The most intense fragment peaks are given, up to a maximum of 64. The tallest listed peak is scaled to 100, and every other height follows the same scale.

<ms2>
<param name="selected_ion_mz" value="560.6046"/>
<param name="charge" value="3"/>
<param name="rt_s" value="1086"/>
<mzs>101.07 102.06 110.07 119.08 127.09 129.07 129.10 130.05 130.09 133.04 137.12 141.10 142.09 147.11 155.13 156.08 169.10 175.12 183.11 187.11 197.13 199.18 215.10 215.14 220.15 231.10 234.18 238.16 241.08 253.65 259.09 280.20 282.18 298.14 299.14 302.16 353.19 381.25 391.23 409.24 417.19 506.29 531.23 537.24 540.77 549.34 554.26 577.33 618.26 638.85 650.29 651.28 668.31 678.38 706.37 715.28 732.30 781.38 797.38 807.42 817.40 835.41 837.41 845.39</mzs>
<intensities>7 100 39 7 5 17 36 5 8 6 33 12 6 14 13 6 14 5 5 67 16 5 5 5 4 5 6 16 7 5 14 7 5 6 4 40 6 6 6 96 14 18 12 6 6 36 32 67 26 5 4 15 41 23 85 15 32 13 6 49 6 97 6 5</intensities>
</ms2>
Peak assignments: 155.13: y_1 +K(+8), 302.16: y_2 +M(ox), 417.19: y_3 +D, 531.23: y_4 +N, 618.26: y_5 +S, 732.30: y_6 +N, 845.39: y_7 +L, 280.20: b_2 +R(+10)I, 409.24: b_3 +E, 506.29: b_4 +P, 253.65: b_4++, 577.33: b_5 +A, 706.37: b_6 +E, 835.41: b_7 +E, 137.12: y_1-H2O, 238.16: y_2-CH4SO, 353.19: y_3-CH4SO, 554.26: y_5-CH4SO, 668.31: y_6-CH4SO, 715.28: y_6-NH3, 391.23: b_3-H2O, 817.40: b_7-H2O, 381.25: a_3, 549.34: a_5, 678.38: a_6, 807.42: a_7, 141.10: internal PA-CO, 169.10: internal PA, 231.10: internal EE-CO, 241.08: internal EE-H2O, 259.09: internal EE, 298.14: internal EPA, 102.06: Imm-E
Likeliest peptide: R(+10)IEPAEELNSNDM(ox)K(+8)
Confidence in the match: secure
Alternatives: none
Mass error: -1.9 ppm
Taxon: Homo sapiens
Precursor neutral mass: 1678.792 Da

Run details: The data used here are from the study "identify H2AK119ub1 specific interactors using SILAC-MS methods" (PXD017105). Biological source: Homo sapiens. Protein digestion was performed with trypsin. How were the spectra acquired? On Q Exactive, using HCD.